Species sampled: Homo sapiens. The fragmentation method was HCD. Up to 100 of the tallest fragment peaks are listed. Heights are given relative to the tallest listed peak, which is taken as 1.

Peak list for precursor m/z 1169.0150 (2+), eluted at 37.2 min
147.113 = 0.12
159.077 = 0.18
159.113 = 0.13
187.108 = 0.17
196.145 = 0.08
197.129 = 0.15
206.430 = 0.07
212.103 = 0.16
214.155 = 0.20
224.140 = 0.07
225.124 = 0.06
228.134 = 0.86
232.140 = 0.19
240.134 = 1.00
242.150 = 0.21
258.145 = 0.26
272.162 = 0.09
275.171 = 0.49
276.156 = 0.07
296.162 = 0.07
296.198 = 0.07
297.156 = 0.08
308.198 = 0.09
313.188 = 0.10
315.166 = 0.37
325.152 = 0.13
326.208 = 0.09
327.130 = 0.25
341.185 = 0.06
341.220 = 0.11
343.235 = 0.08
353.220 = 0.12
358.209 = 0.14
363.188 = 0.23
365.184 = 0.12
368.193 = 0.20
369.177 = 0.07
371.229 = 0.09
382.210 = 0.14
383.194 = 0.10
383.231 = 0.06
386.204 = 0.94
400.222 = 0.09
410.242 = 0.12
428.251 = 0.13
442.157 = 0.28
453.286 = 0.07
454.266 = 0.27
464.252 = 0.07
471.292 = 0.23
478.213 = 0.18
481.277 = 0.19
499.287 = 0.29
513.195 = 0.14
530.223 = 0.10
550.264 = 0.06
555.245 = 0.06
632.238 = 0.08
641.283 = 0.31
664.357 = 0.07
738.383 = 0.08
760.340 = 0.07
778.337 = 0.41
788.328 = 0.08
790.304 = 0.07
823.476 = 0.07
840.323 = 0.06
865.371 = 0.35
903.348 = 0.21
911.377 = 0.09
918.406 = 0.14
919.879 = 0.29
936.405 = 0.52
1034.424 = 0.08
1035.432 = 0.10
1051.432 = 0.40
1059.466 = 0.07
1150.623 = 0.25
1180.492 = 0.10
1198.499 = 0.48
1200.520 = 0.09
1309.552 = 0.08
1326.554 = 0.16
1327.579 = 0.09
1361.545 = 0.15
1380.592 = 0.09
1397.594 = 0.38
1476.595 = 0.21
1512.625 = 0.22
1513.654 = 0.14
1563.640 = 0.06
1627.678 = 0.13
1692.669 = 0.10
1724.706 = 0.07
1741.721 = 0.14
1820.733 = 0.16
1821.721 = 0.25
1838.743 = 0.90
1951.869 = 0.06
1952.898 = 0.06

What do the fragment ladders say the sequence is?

From precursor m/z 1169.0150 and charge 2+, the neutral mass comes to 2336.015 Da.

y series from the C-terminal end, starting value H2O + H+ (19.018):
y1 147.113: +128.095 = K
y2 276.156: +129.043 = E
y3 363.188: +87.032 = S
y4 478.213: +115.025 = D
y5 641.283: +163.070 = Y
y6 778.337: +137.054 = H
y7 865.371: +87.034 = S
y8 936.405: +71.034 = A
y9 1051.432: +115.027 = D
y10 1198.499: +147.067 = F
y11 1326.554: +128.055 = Q
y12 1397.594: +71.040 = A
y13 1512.625: +115.031 = D
y 1838.743: +326.118 = perhaps Y + Y
Last y ion to MH+: 498.28 = unidentified residues

b ions, from the N-terminus, starting at a proton (1.007):
b2 159.077: +158.070 = a gap (could be A + S, or G + T, in either order)
b3 258.145: +99.068 = V
b4 386.204: +128.059 = Q
b5 499.287: +113.083 = L/I

From these steps alone: [158.070 Da]VQL[326.118 Da]DAQFDASHYDSEK. L is written for L/I.

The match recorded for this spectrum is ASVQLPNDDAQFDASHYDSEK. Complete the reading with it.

158.070 = AS (calculated 158.069)
326.118 = PND (calculated 326.123)
Peptide mass: 2336.019 Da (calculated).

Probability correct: 0.99
Labelled peaks:
147.113 → y_1
276.156 → y_2
363.188 → y_3
478.213 → y_4
641.283 → y_5
778.337 → y_6
865.371 → y_7
936.405 → y_8
1051.432 → y_9
1198.499 → y_10
1326.554 → y_11
1397.594 → y_12
1512.625 → y_13
1838.743 → y_16
919.879 → y_16^2+
159.077 → b_2
258.145 → b_3
386.204 → b_4
499.287 → b_5
918.406 → y_8-H2O
1180.492 → y_10-H2O
1820.733 → y_16-H2O
1821.721 → y_16-NH3
240.134 → b_3-H2O
368.193 → b_4-H2O
369.177 → b_4-NH3
481.277 → b_5-H2O
358.209 → a_4
471.292 → a_5
159.113 → int(SV-CO)
187.108 → int(SV)
212.103 → int(PN)
214.155 → int(QL-CO)
228.134 → int(VQ)
242.150 → int(QL)
297.156 → int(SVQ-H2O)
315.166 → int(SVQ)
327.130 → int(PND)
341.220 → int(VQL)
428.251 → int(SVQL)
442.157 → int(PNDD)
513.195 → int(PNDDA)